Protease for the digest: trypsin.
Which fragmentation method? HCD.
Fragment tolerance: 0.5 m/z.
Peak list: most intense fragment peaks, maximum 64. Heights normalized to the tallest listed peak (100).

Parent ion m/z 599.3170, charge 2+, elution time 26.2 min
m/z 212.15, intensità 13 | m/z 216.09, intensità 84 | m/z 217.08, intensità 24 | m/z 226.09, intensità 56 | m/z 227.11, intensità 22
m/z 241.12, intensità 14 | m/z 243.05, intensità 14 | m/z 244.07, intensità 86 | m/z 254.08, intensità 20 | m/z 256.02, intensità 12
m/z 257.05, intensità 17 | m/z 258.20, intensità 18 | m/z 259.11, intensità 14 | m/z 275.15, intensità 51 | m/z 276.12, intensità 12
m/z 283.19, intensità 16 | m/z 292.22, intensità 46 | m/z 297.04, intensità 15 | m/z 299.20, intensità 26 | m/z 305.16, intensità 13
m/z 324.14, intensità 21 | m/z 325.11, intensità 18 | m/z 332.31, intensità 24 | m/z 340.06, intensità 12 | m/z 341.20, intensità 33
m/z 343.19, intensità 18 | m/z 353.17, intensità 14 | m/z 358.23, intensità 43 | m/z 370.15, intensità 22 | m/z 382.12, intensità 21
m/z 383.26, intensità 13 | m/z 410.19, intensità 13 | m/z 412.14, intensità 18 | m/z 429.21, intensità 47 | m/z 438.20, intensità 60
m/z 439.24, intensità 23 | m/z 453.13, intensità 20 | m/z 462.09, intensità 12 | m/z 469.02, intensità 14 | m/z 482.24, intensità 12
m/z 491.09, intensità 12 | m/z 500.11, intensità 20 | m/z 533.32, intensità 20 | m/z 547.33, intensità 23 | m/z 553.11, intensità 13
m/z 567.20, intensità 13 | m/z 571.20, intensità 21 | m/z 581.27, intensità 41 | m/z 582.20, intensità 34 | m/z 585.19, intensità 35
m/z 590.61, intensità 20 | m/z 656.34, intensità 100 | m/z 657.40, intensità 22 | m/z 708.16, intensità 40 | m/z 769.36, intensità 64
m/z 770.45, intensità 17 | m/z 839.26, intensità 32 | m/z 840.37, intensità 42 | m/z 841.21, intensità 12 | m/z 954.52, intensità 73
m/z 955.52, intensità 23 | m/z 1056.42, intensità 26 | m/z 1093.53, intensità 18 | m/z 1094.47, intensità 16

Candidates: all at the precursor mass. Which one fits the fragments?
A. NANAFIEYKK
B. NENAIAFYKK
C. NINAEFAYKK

Selected: B, NENAIAFYKK.

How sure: confident
Peak identities: 216.09: a2, 226.09: b2-H2O, 244.07: b2, 275.15: y2, 340.06: b3-H2O, 358.23: b3, 412.14: b4-NH3, 429.21: b4, 438.20: y3, 439.24: y3 isotope, 567.20: y4-H2O, 585.19: y4, 656.34: y5, 657.40: y5 isotope, 769.36: y6, 770.45: y6 isotope, 840.37: y7, 841.21: y7 isotope, 954.52: y8, 955.52: y8 isotope